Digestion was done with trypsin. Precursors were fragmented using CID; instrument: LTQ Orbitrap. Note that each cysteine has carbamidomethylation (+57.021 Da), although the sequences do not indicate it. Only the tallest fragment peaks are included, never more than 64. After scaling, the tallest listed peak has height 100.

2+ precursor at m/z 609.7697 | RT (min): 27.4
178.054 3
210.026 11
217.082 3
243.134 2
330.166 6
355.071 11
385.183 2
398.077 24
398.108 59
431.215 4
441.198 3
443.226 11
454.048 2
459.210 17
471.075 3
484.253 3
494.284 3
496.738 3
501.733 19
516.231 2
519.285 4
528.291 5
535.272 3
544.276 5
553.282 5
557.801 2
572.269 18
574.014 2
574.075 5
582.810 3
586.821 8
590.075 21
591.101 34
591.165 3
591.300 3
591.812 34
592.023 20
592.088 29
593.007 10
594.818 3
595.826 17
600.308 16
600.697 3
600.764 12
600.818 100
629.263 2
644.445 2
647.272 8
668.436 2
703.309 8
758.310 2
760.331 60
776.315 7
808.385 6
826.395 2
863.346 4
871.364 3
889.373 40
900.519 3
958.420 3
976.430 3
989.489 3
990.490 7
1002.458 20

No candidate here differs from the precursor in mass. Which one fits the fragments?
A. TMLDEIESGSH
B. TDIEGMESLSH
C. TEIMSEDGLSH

B fits best. Looking at matched b and y ions, we get 1 for A, 15 for B and 2 for C.

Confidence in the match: 0.99
Fragment annotation:
760.331 → y7
889.373 → y8
1002.458 → y9
501.733 → y9++
572.269 → y5
459.210 → b4
600.764 → precursor-H2O++
443.226 → y4
647.272 → b6
703.309 → y6
776.315 → b7
330.166 → b3
863.346 → b8
431.215 → a4
217.082 → b2
871.364 → y8-H2O
976.430 → b9
958.420 → b9-H2O
441.198 → b4-H2O
516.231 → b5
629.263 → b6-H2O
758.310 → b7-H2O